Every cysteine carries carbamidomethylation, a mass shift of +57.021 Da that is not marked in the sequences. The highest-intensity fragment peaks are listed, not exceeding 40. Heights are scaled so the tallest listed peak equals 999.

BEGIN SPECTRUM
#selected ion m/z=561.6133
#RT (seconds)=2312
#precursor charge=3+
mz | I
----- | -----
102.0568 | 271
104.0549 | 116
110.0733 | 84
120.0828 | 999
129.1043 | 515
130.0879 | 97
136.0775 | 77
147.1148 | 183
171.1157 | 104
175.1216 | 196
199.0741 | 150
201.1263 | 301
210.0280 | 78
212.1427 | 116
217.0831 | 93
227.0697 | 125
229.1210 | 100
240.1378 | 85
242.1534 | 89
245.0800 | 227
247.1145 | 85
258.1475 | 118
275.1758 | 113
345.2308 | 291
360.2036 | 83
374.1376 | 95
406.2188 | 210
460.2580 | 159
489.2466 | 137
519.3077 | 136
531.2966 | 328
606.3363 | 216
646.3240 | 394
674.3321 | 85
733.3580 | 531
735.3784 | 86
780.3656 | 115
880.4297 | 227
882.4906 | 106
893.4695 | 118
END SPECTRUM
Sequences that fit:
1. ESVKFNENESLMQK	probable
Formula: C71H115N19O26S
Theoretical neutral mass: 1681.7981 Da
Mass error: +11.8 ppm
Explained intensity: 43%
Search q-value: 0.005
Source protein: ATP-dependent Clp protease ATP-binding subunit ClpX (clpX, A0A1D2K6L5)
Residues: 271-284
Organism: Brochothrix thermosphacta
Order not shown by the fragments: E1-S2, V3-N8
Fragment ions:
102.0568  a(1)+
104.0549  M immonium
120.0828  F immonium
129.1043  y(1)-H2O+
130.0879  y(1)-NH3+
147.1148  y(1)+
199.0741  b(2)-H2O+
217.0831  b(2)+
258.1475  y(2)-NH3+
275.1758  y(2)+
406.2188  y(3)+
519.3077  y(4)+
606.3363  y(5)+
735.3784  y(6)+
Likely also present: EEHIAAEIDNAENAR, charge 3, m/z 561.27; its peaks: y(1)+ 175.1216, y(3)+ 360.2036, y(4)+ 489.2466, y(6)+ 674.3321, b(7)+ 780.3656

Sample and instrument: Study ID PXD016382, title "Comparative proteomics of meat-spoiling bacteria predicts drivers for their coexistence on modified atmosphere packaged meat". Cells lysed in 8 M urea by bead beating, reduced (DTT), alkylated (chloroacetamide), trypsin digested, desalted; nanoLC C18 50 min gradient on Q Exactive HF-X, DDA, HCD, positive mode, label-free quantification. Recorded for this sample: material: bacterial cells; medium: meat simulation medium; time: exponential growth phase. Proteins were subjected to digestion with trypsin. The peptide ions were fragmented by HCD; the mass spectrometer was Q Exactive HF-X.